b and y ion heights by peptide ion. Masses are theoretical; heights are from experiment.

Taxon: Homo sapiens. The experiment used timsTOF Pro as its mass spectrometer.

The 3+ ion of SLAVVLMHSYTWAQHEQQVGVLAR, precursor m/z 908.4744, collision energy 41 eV
201.123 ... 66.0 "b2"
371.229 ... 29.8 "b4"
458.309 ... 61.3 "y4"
470.297 ... 49.2 "b5"
515.330 ... 33.0 "y5"
568.812 ... 53.4 "y10^2"
583.381 ... 64.4 "b6"
614.398 ... 30.4 "y6"
632.841 ... 58.1 "y11^2"
668.360 ... 66.0 "y12^2"
714.422 ... 44.0 "b7"
742.457 ... 39.3 "y7"
761.400 ... 68.6 "y13^2"
862.932 ... 68.1 "b15^2"
870.516 ... 20.9 "y8"
893.455 ... 14.1 "y15^2"
927.454 ... 39.8 "b16^2"
936.971 ... 51.9 "y16^2"
999.558 ... 35.1 "y9"
1005.501 ... 63.9 "y17^2"
1127.563 ... 51.3 "y19^2"
1136.617 ... 34.0 "y10"
1177.097 ... 100.0 "y20^2"
1239.634 ... 10.5 "b22^2"
1262.150 ... 44.5 "y22^2"

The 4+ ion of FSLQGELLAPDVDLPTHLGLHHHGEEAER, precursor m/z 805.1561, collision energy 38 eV
375.199 ... 32.1 "y3"
476.250 ... 51.1 "b4"
504.241 ... 37.0 "y4"
533.272 ... 20.1 "b5"
636.297 ... 39.7 "y11^2"
662.314 ... 40.2 "b6"
690.305 ... 50.0 "y6"
811.893 ... 57.1 "y14^2"
827.364 ... 48.9 "y7"
860.419 ... 48.9 "y15^2"
917.473 ... 51.6 "b17^2"
959.520 ... 100.0 "b9"
964.423 ... 46.7 "y8"
1056.572 ... 59.8 "b10"
1081.522 ... 64.1 "y19^2"
1101.482 ... 56.0 "y9"
1127.597 ... 28.8 "b21^2"
1130.049 ... 5.4 "y20^2"
1171.599 ... 19.6 "b11"
1271.588 ... 17.9 "y11"

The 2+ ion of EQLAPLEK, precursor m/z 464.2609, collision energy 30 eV
258.108 ... 47.2 "b2"
389.239 ... 34.1 "y3"
486.292 ... 100.0 "y4"
557.329 ... 32.7 "y5"
670.413 ... 54.2 "y6"

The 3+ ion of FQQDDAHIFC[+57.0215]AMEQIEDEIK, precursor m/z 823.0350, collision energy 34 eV
260.197 ... 47.6 "y2"
317.158 ... 100.0 "y5^2"
404.193 ... 31.7 "b3"
478.217 ... 91.5 "b8^2"
504.266 ... 50.6 "y4"
519.220 ... 38.4 "b4"
551.751 ... 63.4 "b9^2"
631.767 ... 36.0 "b10^2"
633.309 ... 70.8 "y5"
667.285 ... 51.8 "b11^2"
683.305 ... 59.8 "y11^2"
705.284 ... 37.2 "b6"
732.805 ... 70.8 "b12^2"
746.393 ... 64.6 "y6"
813.381 ... 71.3 "y13^2"
842.343 ... 70.1 "b7"
861.356 ... 76.8 "b14^2"
874.452 ... 63.4 "y7"
955.427 ... 57.9 "b8"
974.943 ... 49.4 "y16^2"
1003.494 ... 53.7 "y8"
1032.456 ... 57.3 "y17^2"
1096.485 ... 68.3 "y18^2"
1134.535 ... 48.2 "y9"
1160.996 ... 14.0 "b19^2"
1205.572 ... 23.2 "y10"
1333.563 ... 16.5 "b11"
1365.603 ... 88.4 "y11"
1464.604 ... 32.3 "b12"
1512.671 ... 28.1 "y12"